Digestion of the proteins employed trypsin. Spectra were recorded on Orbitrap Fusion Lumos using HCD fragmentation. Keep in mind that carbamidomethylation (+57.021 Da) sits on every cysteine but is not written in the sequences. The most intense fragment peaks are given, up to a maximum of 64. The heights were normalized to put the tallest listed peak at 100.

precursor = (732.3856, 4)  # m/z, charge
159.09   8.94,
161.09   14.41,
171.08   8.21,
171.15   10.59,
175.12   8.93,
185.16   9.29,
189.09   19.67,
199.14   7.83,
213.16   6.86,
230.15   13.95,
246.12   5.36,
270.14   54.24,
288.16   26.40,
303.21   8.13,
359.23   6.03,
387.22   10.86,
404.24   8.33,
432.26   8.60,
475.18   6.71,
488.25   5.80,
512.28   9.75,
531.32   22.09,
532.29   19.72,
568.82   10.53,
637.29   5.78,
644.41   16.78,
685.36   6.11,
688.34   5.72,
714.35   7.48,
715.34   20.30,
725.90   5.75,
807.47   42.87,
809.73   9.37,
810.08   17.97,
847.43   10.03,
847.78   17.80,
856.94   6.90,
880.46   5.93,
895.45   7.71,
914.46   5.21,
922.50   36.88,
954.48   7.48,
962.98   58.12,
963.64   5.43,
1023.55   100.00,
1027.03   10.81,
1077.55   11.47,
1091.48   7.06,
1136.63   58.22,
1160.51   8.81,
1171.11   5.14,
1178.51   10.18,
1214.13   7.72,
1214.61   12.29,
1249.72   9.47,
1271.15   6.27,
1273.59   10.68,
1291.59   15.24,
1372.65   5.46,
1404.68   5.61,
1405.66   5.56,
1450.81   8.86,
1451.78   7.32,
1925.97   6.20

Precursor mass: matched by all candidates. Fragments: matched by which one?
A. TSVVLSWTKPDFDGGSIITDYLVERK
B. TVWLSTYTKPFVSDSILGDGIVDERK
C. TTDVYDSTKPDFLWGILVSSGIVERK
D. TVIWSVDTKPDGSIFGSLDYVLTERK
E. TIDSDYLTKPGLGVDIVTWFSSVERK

Selected: A, TSVVLSWTKPDFDGGSIITDYLVERK. Matched b and y ions: 26 for A, 4 for B, 4 for C, 7 for D and 3 for E.

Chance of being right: 99%
Assignments: y2 303.21, y3 432.26, y4 531.32, y5 644.41, y6 807.47, y6++ 404.24, y7 922.50, y8 1023.55, y8++ 512.28, y9 1136.63, y9++ 568.82, y10 1249.72, y13 1450.81, y13++ 725.90, y15++ 856.94, y16++ 914.46, y17++ 962.98, y18++ 1027.03, y19++ 1077.55, y21++ 1214.13, y21+++ 809.73, y22+++ 847.43, y23+++ 880.46, b2 189.09, b3 288.16, b4 387.22, y17-NH3++ 954.48, b2-H2O 171.08, b3-H2O 270.14, a2 161.09, a4 359.23, internal-VV-CO 171.15, internal-VL-CO 185.16, internal-VV 199.14, internal-VL 213.16, internal-TK 230.15, internal-PDFD 475.18, internal-LSWT 488.25, imm(W) 159.09